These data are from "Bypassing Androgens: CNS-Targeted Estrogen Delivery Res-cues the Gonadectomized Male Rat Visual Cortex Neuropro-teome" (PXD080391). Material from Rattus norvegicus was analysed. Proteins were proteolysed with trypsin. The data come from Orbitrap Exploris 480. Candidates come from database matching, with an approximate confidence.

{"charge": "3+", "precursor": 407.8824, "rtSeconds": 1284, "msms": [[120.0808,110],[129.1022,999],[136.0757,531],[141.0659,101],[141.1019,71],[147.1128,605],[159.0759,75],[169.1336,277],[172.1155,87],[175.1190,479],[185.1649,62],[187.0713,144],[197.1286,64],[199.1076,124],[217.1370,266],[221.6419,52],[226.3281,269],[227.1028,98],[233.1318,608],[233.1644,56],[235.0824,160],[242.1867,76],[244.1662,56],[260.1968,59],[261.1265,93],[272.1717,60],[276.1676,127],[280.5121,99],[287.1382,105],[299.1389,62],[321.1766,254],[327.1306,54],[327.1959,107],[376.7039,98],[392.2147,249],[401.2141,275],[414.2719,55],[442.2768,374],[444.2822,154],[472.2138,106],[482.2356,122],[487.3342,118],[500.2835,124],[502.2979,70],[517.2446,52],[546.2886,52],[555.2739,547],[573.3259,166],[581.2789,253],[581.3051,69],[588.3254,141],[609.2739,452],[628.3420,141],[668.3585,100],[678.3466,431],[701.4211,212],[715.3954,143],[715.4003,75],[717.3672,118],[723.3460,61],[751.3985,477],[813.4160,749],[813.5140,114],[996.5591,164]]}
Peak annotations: y1 at 175.1190, b5 at 609.2739, y3 at 401.2141, a5 at 581.2789, y4 at 500.2835, b4 at 472.2138, y2-17 at 287.1382
Peptide call: AREDHLVPER
Posterior probability: 0.90
Modified residues: none | Elemental formula: C51H84N18O17 | Calculated mass: 1220.6262 Da | Precursor mass error: -0.7 ppm | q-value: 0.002 | Taxon: Rattus norvegicus | Precursor neutral mass: 1220.625 Da | Residues the ladder does not order: A1-D4, P8-E9
Probably mixed in: M(+15.99)IYASSK (2+, m/z 408.20): y1 at 147.1128, b2 at 261.1265, y3 at 321.1766, y4 at 392.2147, y5 at 555.2739, y6 at 668.3585